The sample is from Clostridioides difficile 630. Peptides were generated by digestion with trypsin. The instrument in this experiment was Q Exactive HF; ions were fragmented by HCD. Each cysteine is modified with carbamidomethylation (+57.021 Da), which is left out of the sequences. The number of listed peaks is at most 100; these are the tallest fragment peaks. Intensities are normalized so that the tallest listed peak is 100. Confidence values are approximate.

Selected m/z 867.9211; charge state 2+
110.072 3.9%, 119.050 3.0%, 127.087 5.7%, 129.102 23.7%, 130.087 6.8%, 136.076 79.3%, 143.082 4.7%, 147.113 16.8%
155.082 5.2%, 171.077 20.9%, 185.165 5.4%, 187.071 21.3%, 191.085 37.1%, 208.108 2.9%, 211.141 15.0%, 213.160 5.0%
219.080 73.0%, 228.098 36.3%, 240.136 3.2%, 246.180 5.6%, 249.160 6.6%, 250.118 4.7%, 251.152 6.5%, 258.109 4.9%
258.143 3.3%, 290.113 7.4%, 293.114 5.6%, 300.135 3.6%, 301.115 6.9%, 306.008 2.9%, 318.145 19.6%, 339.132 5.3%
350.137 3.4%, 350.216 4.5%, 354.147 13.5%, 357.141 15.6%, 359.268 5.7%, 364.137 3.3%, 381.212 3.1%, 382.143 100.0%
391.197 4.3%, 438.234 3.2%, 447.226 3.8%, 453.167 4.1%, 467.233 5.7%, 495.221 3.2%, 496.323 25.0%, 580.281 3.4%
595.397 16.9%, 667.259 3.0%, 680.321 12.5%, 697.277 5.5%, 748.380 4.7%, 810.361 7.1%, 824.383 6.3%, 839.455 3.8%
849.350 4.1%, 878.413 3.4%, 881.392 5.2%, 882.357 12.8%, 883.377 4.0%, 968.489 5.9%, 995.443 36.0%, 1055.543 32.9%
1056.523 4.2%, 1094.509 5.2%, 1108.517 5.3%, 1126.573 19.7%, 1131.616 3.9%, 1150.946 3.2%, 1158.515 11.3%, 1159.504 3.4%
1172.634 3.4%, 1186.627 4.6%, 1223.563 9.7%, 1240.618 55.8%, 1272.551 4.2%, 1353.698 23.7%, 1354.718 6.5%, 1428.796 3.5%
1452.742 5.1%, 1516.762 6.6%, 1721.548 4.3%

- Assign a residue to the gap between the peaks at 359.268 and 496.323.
  The residue matching the gap of 137.055 is histidine (H), residue mass 137.059.

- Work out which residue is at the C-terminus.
  The residue is lysine (K).

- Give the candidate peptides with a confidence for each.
  #1 M[+15.9949]AYINASEEDVHIVK 99%

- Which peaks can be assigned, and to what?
  110.07 [immonium H]; 129.10 [y1-H2O+]; 130.09 [y1-NH3+]; 136.08 [immonium Y]; 147.11 [y1+]; 155.08 [b2-CH4SO+]; 185.17 [int(IV-CO)]; 191.09 [a2+]; 213.16 [int(IV)]; 219.08 [b2+]; 246.18 [y2+]; 251.15 [int(HI)]; 318.15 [b3-CH4SO+]; 350.22 [int(VHI)]; 354.15 [a3+]; 359.27 [y3+]; 364.14 [b3-H2O+]; 382.14 [b3+]; 391.20 [int(YIN)]; 467.23 [a4+]; 495.22 [b4+]; 496.32 [y4+]; 595.40 [y5+]; 680.32 [b6+]; 839.46 [y7+]; 968.49 [y8+]; 1055.54 [y9+]; 1126.57 [y10+]; 1240.62 [y11+]; 1353.70 [y12+]; 1516.76 [y13+]